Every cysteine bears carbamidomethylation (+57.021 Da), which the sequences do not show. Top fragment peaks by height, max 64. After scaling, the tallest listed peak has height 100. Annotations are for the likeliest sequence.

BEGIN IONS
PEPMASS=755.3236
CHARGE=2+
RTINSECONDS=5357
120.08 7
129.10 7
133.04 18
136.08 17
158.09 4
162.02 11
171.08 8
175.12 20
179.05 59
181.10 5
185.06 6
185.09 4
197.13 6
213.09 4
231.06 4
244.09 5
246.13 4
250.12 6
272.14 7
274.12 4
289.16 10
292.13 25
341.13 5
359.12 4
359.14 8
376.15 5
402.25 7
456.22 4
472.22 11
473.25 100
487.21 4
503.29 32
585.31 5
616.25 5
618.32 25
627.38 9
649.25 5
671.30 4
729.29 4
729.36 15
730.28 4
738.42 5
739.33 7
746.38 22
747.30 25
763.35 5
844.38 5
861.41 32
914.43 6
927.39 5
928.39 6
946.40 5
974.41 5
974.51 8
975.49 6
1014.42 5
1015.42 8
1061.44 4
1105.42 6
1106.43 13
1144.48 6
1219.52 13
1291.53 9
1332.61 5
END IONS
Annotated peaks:
179.05	y1
292.13	y2
763.35	y6
487.21	b4
616.25	b5
747.30	b6
1105.42	b9
274.12	y2-H2O
729.29	b6-H2O
927.39	b8-H2O
133.04	imm. C(cam)
Shortlist:
* KENDEMPTCLLC	secure
Theoretical neutral mass: 1508.6309 Da
Error: +1.1 ppm
Explained intensity: 23%
Neutral mass: 1508.633 Da
Specificity: one end was not made by the enzyme

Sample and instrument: Species: Homo sapiens. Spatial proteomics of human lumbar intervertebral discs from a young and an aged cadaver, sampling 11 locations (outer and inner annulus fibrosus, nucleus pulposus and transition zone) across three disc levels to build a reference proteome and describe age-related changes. Sample details: material: intervertebral disc; extract: 4M guanidine hydrochloride extract, tryptic peptides; fraction: high pH reversed-phase fraction 2. Enzyme: trypsin. The spectra come from Orbitrap Fusion Lumos, and fragmentation was by HCD.